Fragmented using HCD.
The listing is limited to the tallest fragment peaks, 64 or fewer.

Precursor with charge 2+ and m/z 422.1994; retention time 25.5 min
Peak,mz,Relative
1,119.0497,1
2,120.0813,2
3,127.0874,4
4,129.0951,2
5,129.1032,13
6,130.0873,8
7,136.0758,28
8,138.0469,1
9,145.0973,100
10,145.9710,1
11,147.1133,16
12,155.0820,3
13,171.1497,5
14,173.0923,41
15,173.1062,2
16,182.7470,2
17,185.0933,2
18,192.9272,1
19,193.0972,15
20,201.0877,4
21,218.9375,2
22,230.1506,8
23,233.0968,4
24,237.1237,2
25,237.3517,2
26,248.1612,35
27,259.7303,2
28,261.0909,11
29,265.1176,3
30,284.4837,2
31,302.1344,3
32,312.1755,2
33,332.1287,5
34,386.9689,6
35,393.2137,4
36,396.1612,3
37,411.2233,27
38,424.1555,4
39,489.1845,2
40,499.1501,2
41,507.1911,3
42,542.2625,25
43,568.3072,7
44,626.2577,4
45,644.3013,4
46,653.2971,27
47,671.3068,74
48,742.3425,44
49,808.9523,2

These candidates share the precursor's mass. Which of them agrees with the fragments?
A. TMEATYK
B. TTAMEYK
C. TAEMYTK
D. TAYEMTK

Result: C, TAEMYTK. Compare the matched b and y ions: 4 for A, 2 for B, 8 for C and 5 for D.

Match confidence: very strong, 99%
Fragment ions:
y1 147.1133
y2 248.1612
y3 411.2233
y4 542.2625
y5 671.3068
y6 742.3425
b2 173.0923
b3 302.1344
y1-H2O 129.1032
y1-NH3 130.0873
y2-H2O 230.1506
y3-H2O 393.2137
y5-H2O 653.2971
b2-H2O 155.0820
a2 145.0973
int AE 201.0877
int EM-CO 233.0968
int YT-CO 237.1237
int EM 261.0909
int YT 265.1176
int AEM 332.1287
int MYT 396.1612
int EMY 424.1555
Imm-Y 136.0758